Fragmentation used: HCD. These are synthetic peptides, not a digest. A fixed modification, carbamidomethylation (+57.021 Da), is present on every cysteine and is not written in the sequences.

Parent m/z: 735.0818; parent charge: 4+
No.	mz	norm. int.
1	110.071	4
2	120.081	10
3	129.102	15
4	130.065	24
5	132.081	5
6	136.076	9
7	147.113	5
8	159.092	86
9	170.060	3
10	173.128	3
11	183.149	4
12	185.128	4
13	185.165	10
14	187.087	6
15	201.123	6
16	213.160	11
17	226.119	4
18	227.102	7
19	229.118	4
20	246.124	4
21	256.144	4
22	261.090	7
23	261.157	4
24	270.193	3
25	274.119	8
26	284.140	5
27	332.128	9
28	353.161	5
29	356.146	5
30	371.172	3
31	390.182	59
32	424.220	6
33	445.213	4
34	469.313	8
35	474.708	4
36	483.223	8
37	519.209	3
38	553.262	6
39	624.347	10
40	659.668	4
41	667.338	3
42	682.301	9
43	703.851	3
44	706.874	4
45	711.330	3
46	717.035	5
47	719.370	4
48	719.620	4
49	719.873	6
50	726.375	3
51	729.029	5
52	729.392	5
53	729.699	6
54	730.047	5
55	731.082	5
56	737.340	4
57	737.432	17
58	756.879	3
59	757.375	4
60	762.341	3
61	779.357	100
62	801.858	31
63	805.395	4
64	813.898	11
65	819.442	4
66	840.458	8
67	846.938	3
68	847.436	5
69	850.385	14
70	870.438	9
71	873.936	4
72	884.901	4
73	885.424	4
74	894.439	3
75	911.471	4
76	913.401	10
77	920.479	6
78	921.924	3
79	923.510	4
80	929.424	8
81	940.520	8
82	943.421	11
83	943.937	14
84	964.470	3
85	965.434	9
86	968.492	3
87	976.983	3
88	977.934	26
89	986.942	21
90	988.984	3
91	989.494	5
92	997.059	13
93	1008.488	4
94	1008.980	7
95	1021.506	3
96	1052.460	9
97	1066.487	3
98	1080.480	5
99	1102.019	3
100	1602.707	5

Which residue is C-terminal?
K (lysine).

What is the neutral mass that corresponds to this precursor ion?
2936.298 Da, where the mass equals 4 times (m/z − 1.00728).

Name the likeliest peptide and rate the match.
MEALKFVSDAHDEEPWSWPEEYNK [99%]

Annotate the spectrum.
110.071 is imm H, 120.081 is imm F, 129.102 is y1-H2O, 136.076 is imm Y, 147.113 is y1, 159.092 is imm W, 185.128 is internal AL, 227.102 is internal EP, 246.124 is internal WS-CO, 256.144 is internal PW-CO, 261.090 is b2, 261.157 is y2, 274.119 is internal WS, 284.140 is internal PW, 332.128 is b3, 353.161 is internal PWS-H2O, 356.146 is internal EEP, 371.172 is internal PWS, 390.182 is y6++, 424.220 is y3, 445.213 is b4, 474.708 is y7-NH3++, 483.223 is y7++, 519.209 is internal PEEY, 553.262 is y4, 682.301 is y5, 737.340 is b13++, 779.357 is y6, 801.858 is b14++, 819.442 is b7, 850.385 is b15++, 943.421 is b16++, 965.434 is y7, 977.934 is b17-H2O++, 986.942 is b17++, 1021.506 is b9, 1052.460 is y8, 1602.707 is b14

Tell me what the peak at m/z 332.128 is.
m/z 332.128 = b3; the first 3 residues (MEA), charge 1+.